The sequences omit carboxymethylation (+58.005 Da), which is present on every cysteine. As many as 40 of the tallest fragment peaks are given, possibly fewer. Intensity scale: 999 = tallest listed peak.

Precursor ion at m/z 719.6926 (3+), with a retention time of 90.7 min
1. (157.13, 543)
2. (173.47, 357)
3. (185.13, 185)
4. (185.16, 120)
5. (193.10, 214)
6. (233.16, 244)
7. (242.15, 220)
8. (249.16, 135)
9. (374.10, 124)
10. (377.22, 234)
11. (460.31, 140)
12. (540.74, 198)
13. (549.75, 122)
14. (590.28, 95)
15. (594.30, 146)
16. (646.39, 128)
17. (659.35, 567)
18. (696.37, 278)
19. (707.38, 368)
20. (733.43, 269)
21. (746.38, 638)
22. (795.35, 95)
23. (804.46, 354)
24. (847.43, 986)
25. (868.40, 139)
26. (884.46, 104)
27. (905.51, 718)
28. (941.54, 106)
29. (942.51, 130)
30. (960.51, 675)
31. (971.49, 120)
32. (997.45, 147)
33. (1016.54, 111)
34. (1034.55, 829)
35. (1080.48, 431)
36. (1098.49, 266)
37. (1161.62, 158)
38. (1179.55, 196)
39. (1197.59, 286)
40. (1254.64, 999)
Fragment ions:
| m/z | ion |
|---|---|
| 659.35 | y6 |
| 746.38 | y7 |
| 847.43 | y8 |
| 960.51 | y9 |
| 594.30 | b5 |
| 707.38 | b6 |
| 868.40 | b7 |
| 997.45 | b8 |
| 1098.49 | b9 |
| 549.75 | b9++ |
| 1080.48 | b9-H2O |
| 540.74 | b9-H2O++ |
| 1179.55 | b10-H2O |
| 590.28 | b10-H2O++ |
Putative peptide: SHIQQICETVLTSGENLAR
Confidence in the match: 0.99
Mods: only the fixed ones; Molecular formula: C89H149N27O33S; Calculated monoisotopic mass: 2156.0532 Da; Mass error: +1.3 ppm; Bond coverage: 9 of 18; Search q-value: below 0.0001; Observed mass: 2156.056 Da; Residues whose order the peaks leave open: S1-Q5, G14-R19
Looks chimeric with: ALGYETASWSLIK/2 at m/z 719.88, with b2 185.13, b3 242.15, y4 460.31, y5 646.39, y6 733.43, y7 804.46, y8 905.51, y9 1034.55, y11 1254.64

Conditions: Sample species: Sus scrofa. Experimental condition: material: vocal fold; treatment: native (not decellularized). Digestion of the proteins employed trypsin. Instrument: Orbitrap Fusion.